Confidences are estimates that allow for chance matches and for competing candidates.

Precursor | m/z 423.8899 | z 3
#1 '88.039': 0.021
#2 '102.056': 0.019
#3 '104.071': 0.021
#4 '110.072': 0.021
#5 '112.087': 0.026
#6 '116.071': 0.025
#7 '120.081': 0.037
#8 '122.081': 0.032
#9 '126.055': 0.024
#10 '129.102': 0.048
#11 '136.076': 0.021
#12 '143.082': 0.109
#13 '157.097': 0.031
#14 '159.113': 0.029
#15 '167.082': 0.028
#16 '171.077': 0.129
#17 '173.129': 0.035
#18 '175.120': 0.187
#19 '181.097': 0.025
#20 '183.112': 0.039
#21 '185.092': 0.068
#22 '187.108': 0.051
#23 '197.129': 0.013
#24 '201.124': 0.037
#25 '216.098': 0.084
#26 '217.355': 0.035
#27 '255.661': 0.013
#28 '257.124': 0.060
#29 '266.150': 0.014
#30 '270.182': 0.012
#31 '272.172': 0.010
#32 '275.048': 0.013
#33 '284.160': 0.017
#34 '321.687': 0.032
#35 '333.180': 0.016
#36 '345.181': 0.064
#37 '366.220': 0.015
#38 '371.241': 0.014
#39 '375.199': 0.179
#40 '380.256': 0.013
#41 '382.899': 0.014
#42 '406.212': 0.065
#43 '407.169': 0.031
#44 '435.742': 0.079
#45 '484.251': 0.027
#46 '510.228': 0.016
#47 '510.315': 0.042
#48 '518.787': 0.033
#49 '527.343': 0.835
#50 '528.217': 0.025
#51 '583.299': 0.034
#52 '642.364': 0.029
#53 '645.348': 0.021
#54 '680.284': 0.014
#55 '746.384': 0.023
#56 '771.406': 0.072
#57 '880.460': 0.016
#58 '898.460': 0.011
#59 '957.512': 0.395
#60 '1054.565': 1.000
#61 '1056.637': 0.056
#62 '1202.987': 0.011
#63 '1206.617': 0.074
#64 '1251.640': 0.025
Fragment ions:
  175.120 y1 +R
  527.343 y4 +PVR
  642.364 y5 +D
  321.687 y5^2
  771.406 y6 +E
  435.742 y7^2 +V
  957.512 y8 +S
  1054.565 y9 +P
  216.098 b2 +NT
  510.315 y4-NH3
  255.661 y4-NH3^2
  518.787 y9-H2O^2
  157.097 int(PS-CO)
  159.113 int(SV-CO)
  167.082 int(PS-H2O)
  185.092 int(PS)
  187.108 int(SV)
  197.129 int(PV)
  266.150 int(PSV-H2O)
  284.160 int(PSV)
  88.039 immonium D
  102.056 immonium E
  112.087 immonium R-NH3
Peptide call: NTPSVEDPVRR (0.99)
Precursor error: +0.4 ppm | Share of listed intensity explained: 68% | Source protein: Phospholipid phosphatase-related protein type 4 (PLPPR4, Q7Z2D5) | Residues: 421-431 | Protein's organism: Homo sapiens | Neutral mass: 1268.648 Da | Order not fixed by the main ion series: N1-T2, P8-R10

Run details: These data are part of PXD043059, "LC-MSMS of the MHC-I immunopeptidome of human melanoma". Organism: Homo sapiens. The sample: extract: MHC class I immunoprecipitated peptides. Note that the peptides were measured with no protease digestion. Acquisition was done on orbitrap.